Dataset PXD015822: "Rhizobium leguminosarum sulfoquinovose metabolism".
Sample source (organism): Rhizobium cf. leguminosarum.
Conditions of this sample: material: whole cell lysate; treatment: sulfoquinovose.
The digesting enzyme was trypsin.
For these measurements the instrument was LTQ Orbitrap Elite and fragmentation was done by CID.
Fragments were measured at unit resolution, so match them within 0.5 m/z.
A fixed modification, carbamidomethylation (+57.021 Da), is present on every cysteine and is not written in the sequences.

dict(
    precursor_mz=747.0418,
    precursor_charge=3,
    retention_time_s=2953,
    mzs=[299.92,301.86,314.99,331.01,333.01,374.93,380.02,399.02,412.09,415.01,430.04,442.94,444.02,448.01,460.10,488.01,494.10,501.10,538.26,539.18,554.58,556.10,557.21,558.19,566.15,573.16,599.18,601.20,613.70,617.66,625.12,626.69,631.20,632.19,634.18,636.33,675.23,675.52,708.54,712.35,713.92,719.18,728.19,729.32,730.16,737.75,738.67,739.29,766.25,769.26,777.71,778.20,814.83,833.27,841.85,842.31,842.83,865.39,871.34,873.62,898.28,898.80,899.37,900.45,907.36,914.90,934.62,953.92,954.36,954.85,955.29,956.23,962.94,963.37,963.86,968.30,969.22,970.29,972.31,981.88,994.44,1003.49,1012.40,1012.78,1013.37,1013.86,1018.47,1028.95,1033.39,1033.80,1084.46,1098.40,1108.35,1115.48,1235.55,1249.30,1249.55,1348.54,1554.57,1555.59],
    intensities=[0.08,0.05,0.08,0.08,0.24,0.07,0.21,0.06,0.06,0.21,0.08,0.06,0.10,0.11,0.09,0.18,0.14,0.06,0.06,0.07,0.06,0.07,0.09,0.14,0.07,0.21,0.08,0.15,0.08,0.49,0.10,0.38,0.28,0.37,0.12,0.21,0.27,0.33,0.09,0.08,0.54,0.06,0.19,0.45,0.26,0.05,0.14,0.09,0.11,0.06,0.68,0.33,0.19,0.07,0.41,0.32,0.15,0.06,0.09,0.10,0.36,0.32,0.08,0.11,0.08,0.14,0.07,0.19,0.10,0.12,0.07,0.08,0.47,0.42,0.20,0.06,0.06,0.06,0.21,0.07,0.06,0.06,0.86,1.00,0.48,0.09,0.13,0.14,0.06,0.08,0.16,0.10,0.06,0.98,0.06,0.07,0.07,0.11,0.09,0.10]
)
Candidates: {"SQVEIKPGEYGGSYLHYGVR": "secure"}
Mods: none
Formula: C101H151N27O31
Monoisotopic mass: 2238.1069 Da
Mass error: -1.5 ppm
Bond coverage: 13 of 19
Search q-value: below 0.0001
Measured neutral mass: 2238.104 Da
What each peak is:
y_18++: 1012.78
y_14++: 777.71
y_17++: 962.94
y_13++: 729.32
y_15++: 841.85
y_16++: 898.28
y_18+++: 675.52
y_5: 631.20
y_11++: 636.33
y_4: 494.10
b_4: 444.02
b_16++: 873.62
y_14 iso1: 1555.59
y_14: 1554.57
b_5: 557.21
y_3: 331.01
y_7: 907.36
b_3: 314.99
b_10++: 566.15
y_8: 994.44
y_18-H2O++: 1003.49